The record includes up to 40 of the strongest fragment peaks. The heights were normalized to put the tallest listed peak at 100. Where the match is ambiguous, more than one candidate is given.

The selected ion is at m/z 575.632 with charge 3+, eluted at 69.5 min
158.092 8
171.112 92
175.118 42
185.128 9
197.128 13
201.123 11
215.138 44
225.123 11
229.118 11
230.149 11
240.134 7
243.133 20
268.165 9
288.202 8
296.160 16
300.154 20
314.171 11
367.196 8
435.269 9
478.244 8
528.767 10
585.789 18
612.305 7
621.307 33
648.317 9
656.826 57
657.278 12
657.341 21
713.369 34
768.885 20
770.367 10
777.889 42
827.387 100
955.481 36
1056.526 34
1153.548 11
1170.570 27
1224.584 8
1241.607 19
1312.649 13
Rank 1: AVELAANTKGIC(cys)FIR (prob. 90%)
PTMs: cysteinylation on C12
Calculated mass: 1723.8749 Da
Bonds covered: 13 of 14
Observed mass: 1723.874 Da
Order taken from the database: A1-V2
Fragment matches: y1-17 at 158.09; b2 at 171.11; y1 at 175.12; int. LA at 185.13; int. VE-28 at 201.12; int. EL-28 at 215.14; int. EL-18 at 225.12; int. VE at 229.12; int. TK at 230.15; int. EL at 243.13; y2 at 288.20; int. ELA-18 at 296.16; b3 at 300.15; int. ELA at 314.17; y3 at 435.27; y7^2 at 478.24; y8^2 at 528.77; y9^2 at 585.79; y10-18^2 at 612.31; y10^2 at 621.31; y11-17^2 at 648.32; y11^2 at 656.83; y4 at 657.28; y12^2 at 713.37; y13-18^2 at 768.89; y5 at 770.37; y13^2 at 777.89; y6 at 827.39; y7 at 955.48; y8 at 1056.53; y9-17 at 1153.55; y9 at 1170.57; y10-17 at 1224.58; y10 at 1241.61; y11 at 1312.65

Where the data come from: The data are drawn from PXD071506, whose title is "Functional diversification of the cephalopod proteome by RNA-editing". The study's record names Homo sapiens and Doryteuthis pealeii. The sample was digested using trypsin. The measurements used Orbitrap Exploris 480 as the mass spectrometer and HCD for fragmentation.